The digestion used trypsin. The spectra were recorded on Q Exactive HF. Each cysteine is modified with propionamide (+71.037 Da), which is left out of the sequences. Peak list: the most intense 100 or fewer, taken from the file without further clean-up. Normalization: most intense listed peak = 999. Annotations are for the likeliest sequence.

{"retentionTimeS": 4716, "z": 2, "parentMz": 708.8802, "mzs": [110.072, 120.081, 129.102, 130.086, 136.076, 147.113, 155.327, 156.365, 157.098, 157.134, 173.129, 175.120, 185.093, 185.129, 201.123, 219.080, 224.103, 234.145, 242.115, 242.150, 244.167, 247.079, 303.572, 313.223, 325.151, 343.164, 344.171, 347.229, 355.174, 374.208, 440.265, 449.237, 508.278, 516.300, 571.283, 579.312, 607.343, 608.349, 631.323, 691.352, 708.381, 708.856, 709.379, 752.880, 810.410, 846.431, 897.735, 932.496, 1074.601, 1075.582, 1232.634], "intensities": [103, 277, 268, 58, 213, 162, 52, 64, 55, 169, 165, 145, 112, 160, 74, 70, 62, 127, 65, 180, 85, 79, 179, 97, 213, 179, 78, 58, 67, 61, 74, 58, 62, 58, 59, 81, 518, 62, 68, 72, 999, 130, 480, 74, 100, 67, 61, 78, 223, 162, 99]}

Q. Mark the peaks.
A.
  129.102 y1-H2O
  130.086 y1-NH3
  136.076 immonium Y
  147.113 y1
  157.098 a2
  173.129 internal LS-CO
  185.093 b2
  201.123 internal LS
  224.103 b3-H2O
  234.145 y2
  242.115 b3
  325.151 b4-H2O
  343.164 b4
  344.171 b4 isotope
  347.229 y3
  355.174 internal PAW
  374.208 internal IPY
  579.312 y10-H2O^2+
  607.343 y5
  608.349 y5 isotope
  810.410 b8
  1074.601 y9

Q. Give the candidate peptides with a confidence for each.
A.
  PSGTPAWIPYLSK	almost certain

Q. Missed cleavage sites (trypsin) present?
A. Zero.